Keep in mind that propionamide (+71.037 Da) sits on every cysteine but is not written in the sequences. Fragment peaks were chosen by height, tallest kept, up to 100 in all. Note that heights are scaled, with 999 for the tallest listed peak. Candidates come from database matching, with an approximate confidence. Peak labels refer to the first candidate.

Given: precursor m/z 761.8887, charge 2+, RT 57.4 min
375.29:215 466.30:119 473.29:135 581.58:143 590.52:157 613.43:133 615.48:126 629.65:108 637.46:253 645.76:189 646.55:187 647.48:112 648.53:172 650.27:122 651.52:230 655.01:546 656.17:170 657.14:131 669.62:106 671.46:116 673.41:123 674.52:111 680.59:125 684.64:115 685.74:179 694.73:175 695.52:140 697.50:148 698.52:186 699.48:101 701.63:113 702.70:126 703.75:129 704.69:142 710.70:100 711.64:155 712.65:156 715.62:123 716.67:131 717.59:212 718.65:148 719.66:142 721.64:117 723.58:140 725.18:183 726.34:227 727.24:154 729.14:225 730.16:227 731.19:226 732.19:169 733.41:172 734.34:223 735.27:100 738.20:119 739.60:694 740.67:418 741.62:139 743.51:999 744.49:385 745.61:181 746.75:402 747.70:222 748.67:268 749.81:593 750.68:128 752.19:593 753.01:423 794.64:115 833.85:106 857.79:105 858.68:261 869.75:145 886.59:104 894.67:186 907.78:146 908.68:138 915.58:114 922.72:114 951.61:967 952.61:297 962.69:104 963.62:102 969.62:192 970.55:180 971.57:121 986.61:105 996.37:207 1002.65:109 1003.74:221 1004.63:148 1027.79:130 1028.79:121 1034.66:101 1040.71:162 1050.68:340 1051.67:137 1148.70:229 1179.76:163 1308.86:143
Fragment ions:
m/z 951.61: y8
m/z 655.01: y11++
m/z 1050.68: y9
m/z 952.61: y8 isotope
m/z 637.46: y5
m/z 1148.70: b10
m/z 375.29: y3
m/z 894.67: y7
m/z 1179.76: y10
m/z 590.52: y10++
m/z 711.64: y12++
m/z 1308.86: y11
m/z 1051.67: y9 isotope
m/z 473.29: b4
m/z 886.59: b8
Best candidate: TLEEVGKEFDVTR, secure, 99%
Modifications: none
Calculated mass: 1521.7675 Da
Error: -3.0 ppm
Explained intensity: 20%
Backbone bonds with an ion: 8 of 12
Protein's organism: Clostridioides difficile
Precursor neutral mass: 1521.763 Da

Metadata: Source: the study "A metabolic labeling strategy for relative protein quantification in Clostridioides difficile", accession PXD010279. The sample was sourced from Clostridioides difficile 630. Recorded for this sample: strain: 630Δerm; material: cells; extract: cytosolic protein fraction; medium: brain heart infusion (BHI) complex medium; time: late exponential phase; internal standard: 15N-labelled cells grown on 15N-CDCM. Proteolysis: trypsin. Mass spectrometer: LTQ Orbitrap Velos. Fragmentation method: CID. The fragment scans are low resolution (about ±0.5 m/z).